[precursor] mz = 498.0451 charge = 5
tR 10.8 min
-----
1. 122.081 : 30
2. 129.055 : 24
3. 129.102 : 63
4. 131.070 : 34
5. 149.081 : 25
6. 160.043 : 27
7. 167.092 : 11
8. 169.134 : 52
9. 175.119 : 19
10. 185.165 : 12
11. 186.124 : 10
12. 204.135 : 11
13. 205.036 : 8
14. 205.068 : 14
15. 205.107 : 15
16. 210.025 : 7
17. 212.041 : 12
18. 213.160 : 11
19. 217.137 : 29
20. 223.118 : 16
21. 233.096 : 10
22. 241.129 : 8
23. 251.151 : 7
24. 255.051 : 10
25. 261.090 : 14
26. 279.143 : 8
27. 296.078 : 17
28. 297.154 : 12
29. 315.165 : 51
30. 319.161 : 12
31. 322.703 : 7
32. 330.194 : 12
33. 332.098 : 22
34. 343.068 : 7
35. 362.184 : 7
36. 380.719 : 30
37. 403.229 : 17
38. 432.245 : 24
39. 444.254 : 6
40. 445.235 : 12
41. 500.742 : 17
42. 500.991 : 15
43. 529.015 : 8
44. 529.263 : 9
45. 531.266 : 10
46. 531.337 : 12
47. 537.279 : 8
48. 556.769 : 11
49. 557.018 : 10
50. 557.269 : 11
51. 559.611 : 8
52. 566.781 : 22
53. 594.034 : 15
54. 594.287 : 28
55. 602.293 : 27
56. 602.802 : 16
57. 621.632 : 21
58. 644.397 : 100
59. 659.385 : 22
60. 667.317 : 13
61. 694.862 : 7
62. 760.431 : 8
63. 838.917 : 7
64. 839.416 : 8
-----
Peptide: LMELHGEGGSSGKAAGDETGAKVER
Confidence in the match: 0.99
Modifications: none; Theoretical neutral mass: 2485.1867 Da; Precursor error: +1.0 ppm; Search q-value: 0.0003
Explained peaks: 380.719 is y7(2+) | 217.137 is a2 | 602.293 is y12(2+) | 659.385 is y6 | 566.781 is y11(2+) | 621.632 is y20(3+) | 175.119 is y1 | 403.229 is y3 | 667.317 is y21(3+) | 330.194 is y6(2+) | 445.235 is y8(2+) | 531.266 is y10(2+) | 559.611 is y18(3+) | 839.416 is y18(2+) 13C | 760.431 is y7 | 694.862 is y14(2+) | 838.917 is y18(2+)

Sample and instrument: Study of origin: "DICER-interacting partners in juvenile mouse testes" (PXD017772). This sample is of Mus musculus origin. Sample conditions: material: testis lysate; time: 17-18 days postpartum; treatment: anti-DICER immunoprecipitation; extract: immunoprecipitate, on-bead trypsin digest. The protease here was trypsin. Instrument: Q Exactive HF-X, HCD.